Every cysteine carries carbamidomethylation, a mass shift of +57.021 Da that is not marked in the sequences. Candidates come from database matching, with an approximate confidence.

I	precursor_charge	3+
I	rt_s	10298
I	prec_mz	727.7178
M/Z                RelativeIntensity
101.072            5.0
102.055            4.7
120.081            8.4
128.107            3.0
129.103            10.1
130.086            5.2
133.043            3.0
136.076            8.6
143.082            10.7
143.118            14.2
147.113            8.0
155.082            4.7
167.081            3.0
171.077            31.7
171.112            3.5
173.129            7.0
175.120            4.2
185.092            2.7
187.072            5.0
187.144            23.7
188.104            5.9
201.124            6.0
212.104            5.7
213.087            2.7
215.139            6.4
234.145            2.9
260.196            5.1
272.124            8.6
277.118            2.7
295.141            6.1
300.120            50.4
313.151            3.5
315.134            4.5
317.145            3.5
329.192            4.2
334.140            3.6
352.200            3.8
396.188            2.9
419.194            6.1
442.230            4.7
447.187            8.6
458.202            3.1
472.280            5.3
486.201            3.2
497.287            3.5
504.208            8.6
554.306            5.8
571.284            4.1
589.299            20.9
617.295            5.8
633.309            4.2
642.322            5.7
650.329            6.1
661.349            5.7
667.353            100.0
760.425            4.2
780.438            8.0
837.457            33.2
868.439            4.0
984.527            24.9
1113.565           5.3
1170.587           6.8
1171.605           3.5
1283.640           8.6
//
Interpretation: GPSSLEPSIPNTAAVVGEQISK
Certainty: fairly high, 90%
PTMs: none
Elemental formula: C94H157N25O34
Calculated mass: 2180.1325 Da
Explained intensity: 14%
Protein match: Ankyrin 2 (ANK2, A0ABI7Y0V4)
Location: 3035-3056
Neutral mass: 2180.132 Da
Peak labels: imm(Q) 101.072 | imm(E) 102.055 | y1-H2O 129.103 | y1-NH3 130.086 | y1 147.113 | b2 155.082 | y2 234.145 | b5 442.230 | y6 661.349 | y7 760.425 | b9 868.439 | y10-NH3 984.527

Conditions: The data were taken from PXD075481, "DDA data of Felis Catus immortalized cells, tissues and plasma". The analysed material came from Felis catus. Conditions of this sample: material: brain tissue; health: healthy. Peptides were generated by digestion with trypsin. MS2 spectra: HCD, acquired on Q Exactive HF.